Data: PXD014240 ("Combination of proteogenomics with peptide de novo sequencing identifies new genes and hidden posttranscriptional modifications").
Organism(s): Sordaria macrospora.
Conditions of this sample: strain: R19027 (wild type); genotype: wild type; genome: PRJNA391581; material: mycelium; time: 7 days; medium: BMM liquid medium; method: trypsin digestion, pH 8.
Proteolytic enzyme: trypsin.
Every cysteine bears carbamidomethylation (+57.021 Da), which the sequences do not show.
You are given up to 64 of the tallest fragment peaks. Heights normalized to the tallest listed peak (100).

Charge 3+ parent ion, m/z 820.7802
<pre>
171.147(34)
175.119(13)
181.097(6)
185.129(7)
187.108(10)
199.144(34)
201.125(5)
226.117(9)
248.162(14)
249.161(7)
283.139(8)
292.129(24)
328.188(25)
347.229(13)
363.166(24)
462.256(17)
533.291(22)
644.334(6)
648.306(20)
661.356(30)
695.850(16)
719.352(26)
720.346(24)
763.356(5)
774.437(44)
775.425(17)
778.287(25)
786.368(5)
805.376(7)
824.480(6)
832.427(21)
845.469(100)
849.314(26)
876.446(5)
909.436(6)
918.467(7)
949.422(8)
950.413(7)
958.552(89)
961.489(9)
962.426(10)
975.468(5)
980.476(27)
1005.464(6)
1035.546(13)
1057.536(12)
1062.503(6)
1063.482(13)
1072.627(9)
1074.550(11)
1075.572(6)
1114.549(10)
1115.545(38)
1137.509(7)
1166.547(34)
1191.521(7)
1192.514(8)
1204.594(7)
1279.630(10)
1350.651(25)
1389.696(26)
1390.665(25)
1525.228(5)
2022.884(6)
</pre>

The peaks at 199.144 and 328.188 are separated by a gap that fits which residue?
With a residue mass of 129.043, glutamate (E) matches the gap of 129.044.

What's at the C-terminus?
Lysine, i.e. K.

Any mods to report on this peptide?
No, nothing to report.

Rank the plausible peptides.
- VVEIYNKDIEGEIIALQADVTK (0.99)

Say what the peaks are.
mz,ion
171.147,a2
185.129,int(IA)
199.144,b2
201.125,int(VT)
248.162,y2
328.188,b3
347.229,y3
462.256,y4
533.291,y5
644.334,y6-NH3
661.356,y6
774.437,y7
845.469,y8
958.552,y9
961.489,b8
1057.536,b19++
1389.696,b12
Likely co-fragmented peptide: YQALWAQASEFEAK [z=2] - b2 292.129, b3 363.166, y8 909.436, y9 980.476, y10 1166.547, y11 1279.630